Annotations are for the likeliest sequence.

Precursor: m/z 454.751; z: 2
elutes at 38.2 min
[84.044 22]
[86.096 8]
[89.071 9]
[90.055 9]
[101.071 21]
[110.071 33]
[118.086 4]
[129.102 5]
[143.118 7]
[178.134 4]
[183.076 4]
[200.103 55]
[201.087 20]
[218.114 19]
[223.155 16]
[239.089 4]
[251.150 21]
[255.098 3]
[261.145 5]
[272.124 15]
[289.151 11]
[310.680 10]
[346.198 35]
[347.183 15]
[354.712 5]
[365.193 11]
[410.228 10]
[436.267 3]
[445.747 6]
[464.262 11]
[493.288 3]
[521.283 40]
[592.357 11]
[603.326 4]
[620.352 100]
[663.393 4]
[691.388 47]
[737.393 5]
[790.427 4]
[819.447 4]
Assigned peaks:
  84.04 Q-NH3 immonium
  86.10 L/I immonium
  90.06 y1
  101.07 Q immonium
  110.07 H immonium
  200.10 y2-H2O
  201.09 y2-NH3
  218.11 y2
  223.16 a2
  251.15 b2
  261.15 b5 2+
  272.12 y3-NH3
  289.15 y3
  310.68 b6 2+
  346.20 b7 2+
  347.18 b3-H2O
  365.19 b3
  410.23 b8 2+
  436.27 a4
  445.75 p-H2O 2+
  464.26 b4
  493.29 a5
  521.28 b5
  592.36 a6
  603.33 b6-NH3
  620.35 b6
  663.39 a7
  691.39 b7
  819.45 b8
Top candidate: HLNVGVAQA
Confidence: 99%
Modifications: none
Calculated mass: 907.4876 Da
Intensity explained: 92%
Bonds covered: 7 of 8
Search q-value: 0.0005
Residues whose order the peaks leave open: H1-L2

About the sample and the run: Organism: Homo sapiens. Sample conditions: run type: fraction series; strain: SK-N-MC expressing HLA-A*02:01; material: cells; health: Ewing sarcoma; treatment: interferon gamma; dose: 100 IU/mL; time: 24 h; extract: HLA class I peptides (bb7.2 immunoprecipitation); fraction: 3. Peptides analyzed as is, no protease digest. Note that the data were acquired on Orbitrap Fusion with HCD fragmentation.